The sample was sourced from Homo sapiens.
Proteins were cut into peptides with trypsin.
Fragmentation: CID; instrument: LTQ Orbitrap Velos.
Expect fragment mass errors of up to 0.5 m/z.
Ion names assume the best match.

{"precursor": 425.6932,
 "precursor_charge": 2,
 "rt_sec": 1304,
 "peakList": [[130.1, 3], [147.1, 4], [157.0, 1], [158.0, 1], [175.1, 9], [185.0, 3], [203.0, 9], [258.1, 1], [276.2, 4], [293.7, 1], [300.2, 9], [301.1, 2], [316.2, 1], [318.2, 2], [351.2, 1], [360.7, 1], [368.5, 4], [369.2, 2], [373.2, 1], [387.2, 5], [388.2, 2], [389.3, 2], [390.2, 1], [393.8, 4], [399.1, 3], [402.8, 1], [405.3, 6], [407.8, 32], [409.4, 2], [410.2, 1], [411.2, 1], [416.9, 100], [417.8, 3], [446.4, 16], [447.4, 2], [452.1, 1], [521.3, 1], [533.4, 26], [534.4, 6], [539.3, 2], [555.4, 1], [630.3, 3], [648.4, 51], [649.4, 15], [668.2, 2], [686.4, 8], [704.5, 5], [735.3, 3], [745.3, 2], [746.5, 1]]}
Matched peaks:
147.1: y(1)
175.1: a(2)
185.0: b(2)-H2O
203.0: b(2)
276.2: y(2)
300.2: b(3)-H2O
318.2: b(3)
368.5: y(7)^2
387.2: b(4)-H2O
405.3: b(4)
416.9: precursor-H2O^2
446.4: y(4)
447.4: y(4) 13C
533.4: y(5)
534.4: y(5) 13C
630.3: y(6)-H2O
648.4: y(6)
649.4: y(6) 13C
686.4: b(7)-H2O
704.5: b(7)
Suggested sequence: DSDSGLEK
Match probability: 0.99
Mods: none
Precursor error: +0.3 ppm
Bonds covered: 6 of 7
Taxon: Homo sapiens